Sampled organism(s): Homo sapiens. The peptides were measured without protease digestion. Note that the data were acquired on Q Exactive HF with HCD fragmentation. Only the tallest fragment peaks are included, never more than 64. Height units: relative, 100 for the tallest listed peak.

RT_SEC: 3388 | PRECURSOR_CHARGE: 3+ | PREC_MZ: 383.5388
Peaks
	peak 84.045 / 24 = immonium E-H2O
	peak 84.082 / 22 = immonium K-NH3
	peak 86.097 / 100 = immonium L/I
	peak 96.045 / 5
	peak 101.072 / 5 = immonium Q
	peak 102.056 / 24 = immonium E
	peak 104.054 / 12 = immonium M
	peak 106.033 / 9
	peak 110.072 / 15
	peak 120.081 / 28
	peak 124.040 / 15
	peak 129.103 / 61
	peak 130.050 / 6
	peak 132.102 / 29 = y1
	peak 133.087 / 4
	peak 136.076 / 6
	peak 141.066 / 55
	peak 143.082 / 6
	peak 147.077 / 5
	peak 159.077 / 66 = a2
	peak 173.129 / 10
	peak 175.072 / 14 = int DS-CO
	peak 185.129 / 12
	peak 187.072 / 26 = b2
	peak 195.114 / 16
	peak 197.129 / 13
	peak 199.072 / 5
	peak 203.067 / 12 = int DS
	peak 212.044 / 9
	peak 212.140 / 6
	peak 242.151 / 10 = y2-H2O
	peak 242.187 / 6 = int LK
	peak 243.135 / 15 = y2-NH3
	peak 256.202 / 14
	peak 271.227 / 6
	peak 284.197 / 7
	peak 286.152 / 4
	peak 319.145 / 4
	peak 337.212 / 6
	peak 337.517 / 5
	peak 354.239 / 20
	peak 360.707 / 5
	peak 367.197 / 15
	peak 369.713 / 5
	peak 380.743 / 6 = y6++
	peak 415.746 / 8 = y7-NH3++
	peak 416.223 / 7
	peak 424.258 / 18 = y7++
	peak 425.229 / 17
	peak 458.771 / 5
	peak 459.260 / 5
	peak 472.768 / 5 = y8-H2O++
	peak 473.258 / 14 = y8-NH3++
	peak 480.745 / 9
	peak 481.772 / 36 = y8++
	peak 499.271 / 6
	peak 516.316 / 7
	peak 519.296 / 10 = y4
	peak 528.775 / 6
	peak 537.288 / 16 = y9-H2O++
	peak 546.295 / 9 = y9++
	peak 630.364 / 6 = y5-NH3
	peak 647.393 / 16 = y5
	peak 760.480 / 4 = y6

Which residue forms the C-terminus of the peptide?
Leucine or isoleucine, L/I.

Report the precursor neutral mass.
A neutral mass of 1147.595 Da follows from (m/z − 1.00728) × 3.

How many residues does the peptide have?
The peptide is 10 residues long.

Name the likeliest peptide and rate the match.
GEDSLKKMQL (99%)

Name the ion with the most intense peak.
The ion immonium L/I gives the peak at m/z 86.097; it corresponds to the immonium ion of leucine or isoleucine.

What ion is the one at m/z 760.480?
Peak m/z 760.480 -> y6: the last 6 residues (LKKMQL), charge 1+.